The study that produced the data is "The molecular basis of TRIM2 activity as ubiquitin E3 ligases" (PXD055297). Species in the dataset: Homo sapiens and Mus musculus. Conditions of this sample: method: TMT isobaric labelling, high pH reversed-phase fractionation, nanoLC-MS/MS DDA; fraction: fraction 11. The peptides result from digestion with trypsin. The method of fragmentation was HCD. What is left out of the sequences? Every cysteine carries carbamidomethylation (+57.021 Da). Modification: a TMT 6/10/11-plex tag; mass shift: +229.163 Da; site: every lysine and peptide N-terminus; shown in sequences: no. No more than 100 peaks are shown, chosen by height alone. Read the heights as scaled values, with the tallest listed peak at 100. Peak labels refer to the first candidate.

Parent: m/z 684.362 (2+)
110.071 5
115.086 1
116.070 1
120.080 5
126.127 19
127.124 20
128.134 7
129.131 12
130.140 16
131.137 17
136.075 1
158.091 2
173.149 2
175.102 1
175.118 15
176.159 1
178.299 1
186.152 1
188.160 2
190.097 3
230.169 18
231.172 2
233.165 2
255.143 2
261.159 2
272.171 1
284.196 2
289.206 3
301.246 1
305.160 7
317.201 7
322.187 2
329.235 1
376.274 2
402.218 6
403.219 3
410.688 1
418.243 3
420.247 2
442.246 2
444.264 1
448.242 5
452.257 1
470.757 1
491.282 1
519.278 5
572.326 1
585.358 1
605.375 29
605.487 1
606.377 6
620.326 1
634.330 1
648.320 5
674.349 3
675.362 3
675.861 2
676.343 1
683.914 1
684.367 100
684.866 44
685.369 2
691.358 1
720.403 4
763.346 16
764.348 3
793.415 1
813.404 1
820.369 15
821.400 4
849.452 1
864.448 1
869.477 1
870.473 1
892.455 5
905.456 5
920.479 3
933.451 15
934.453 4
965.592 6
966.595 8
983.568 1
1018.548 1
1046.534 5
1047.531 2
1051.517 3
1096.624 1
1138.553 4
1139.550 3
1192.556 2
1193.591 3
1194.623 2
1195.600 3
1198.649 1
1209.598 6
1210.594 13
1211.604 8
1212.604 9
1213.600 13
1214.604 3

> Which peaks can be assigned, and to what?
120.080 imm. F | 126.127 reporter | 127.124 reporter | 128.134 reporter | 129.131 reporter | 130.140 reporter | 131.137 reporter | 158.091 y1-NH3 | 175.118 y1 | 230.169 cleaved tag | 231.172 cleaved tag isotope | 233.165 internal-LF-CO | 261.159 internal-LF | 284.196 internal-GLL | 289.206 a1 | 305.160 y2-NH3 | 317.201 b1 | 322.187 y2 | 418.243 y3-NH3 | 420.247 a2 | 448.242 b2 | 491.282 a3 | 519.278 b3 | 605.375 y5 | 606.377 y5 isotope | 620.326 a4 | 648.320 b4 | 675.362 parent-H2O++ | 675.861 parent-H2O++ isotope | 720.403 y6 | 763.346 b5 | 764.348 b5 isotope | 820.369 b6 | 905.456 a7 | 920.479 y8 | 933.451 b7 | 934.453 b7 isotope | 1046.534 b8 | 1047.531 b8 isotope | 1051.517 y9

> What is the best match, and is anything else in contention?
#1 SMAEDGLLFR, confident

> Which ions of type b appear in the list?
b1, b2, b3, b4, b5, b6, b7 and b8.

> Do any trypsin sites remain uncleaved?
There are none.

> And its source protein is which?
Cationic amino acid transporter 3 (Slc7a3, P70423, Mus musculus), residues 362 to 371 (not unique: other genes encoding it, 1).